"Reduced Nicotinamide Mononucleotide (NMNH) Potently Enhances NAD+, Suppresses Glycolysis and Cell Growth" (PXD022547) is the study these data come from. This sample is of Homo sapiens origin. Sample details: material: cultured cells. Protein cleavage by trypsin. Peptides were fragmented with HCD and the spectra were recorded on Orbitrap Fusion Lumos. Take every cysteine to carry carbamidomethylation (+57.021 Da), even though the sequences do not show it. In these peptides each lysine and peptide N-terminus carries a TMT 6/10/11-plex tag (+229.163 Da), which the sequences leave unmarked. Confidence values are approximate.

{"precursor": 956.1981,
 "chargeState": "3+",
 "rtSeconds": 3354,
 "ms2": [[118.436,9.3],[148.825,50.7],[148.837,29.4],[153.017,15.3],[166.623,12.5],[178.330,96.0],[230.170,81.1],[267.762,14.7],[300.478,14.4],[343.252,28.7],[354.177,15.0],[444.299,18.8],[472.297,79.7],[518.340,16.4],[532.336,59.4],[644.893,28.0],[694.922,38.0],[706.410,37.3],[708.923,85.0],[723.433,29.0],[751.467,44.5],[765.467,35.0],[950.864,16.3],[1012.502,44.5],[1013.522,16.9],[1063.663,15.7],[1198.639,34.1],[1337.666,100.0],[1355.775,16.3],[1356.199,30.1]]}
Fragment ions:
m/z 1337.666: y13
m/z 708.923: b8^2
m/z 230.170: whole tag
m/z 472.297: b2
m/z 532.336: b5^2
m/z 1012.502: y10
m/z 706.410: b4
m/z 765.467: b9^2
m/z 343.252: b1
m/z 644.893: b7^2
m/z 444.299: a2
m/z 1063.663: b5
m/z 354.177: y7-H2O^2
Proposed peptide: LEPHKPQQIPIDSTVSFGASTR 0.90
Mods: only the fixed ones | Formula: C122[13C]8H210N32[15N]2O38 | Monoisotopic mass: 2865.5754 Da | Precursor mass error: -1.0 ppm | Backbone bonds with an ion: 8 of 21 | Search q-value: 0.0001 | Species: Homo sapiens